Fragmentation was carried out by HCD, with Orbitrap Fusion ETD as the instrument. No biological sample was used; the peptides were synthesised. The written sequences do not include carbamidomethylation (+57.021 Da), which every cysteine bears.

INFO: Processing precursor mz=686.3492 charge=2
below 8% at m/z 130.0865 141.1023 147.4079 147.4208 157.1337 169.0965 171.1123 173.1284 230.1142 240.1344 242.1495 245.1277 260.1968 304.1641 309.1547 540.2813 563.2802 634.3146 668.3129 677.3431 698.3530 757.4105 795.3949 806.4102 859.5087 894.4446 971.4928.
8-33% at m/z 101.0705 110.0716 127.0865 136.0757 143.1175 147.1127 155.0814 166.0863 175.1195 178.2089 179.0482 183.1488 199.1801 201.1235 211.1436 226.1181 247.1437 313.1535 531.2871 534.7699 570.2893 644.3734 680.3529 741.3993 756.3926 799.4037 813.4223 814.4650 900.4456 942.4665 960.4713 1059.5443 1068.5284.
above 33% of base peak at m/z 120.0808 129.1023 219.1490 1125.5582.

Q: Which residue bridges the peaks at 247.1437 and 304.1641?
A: The gap equals 57.0204 and corresponds to glycine (G), which has a residue mass of 57.0215.

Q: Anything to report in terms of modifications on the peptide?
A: No, nothing to report.

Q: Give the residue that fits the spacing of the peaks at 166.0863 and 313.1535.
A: The peaks are 147.0672 apart, matching phenylalanine (F) with residue mass 147.0684.

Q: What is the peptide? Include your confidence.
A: VFGPATTQKEFF
Confidence: firm, 99%

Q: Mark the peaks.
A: 120.0808 immonium F | 219.1490 a2 | 1125.5582 y10 | 534.7699 y9^2 | 313.1535 y2 | 166.0863 y1 | 247.1437 b2 | 155.0814 internal GP | 226.1181 internal GPA | 900.4456 y7 | 570.2893 y4 | 799.4037 y6 | 1068.5284 y9 | 101.0705 immonium Q | 127.0865 internal GP-28 | 1059.5443 b10 | 304.1641 b3 | 563.2802 y10^2 | 971.4928 y8 | 169.0965 internal PA | 230.1142 internal TQ | 141.1023 internal PA-28 | 677.3431 prec-18^2 | 698.3530 y5

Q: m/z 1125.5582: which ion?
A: At m/z 1125.5582: y10, corresponding to the last 10 residues (GPATTQKEFF), charge 1+.

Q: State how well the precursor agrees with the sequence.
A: Calculation gives m/z 686.3508, hence an error of -2.3 ppm.

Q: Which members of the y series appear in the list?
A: y1, y2, y4, y5, y6, y7, y8, y9 and y10.

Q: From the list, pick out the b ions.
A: b2, b3 and b10.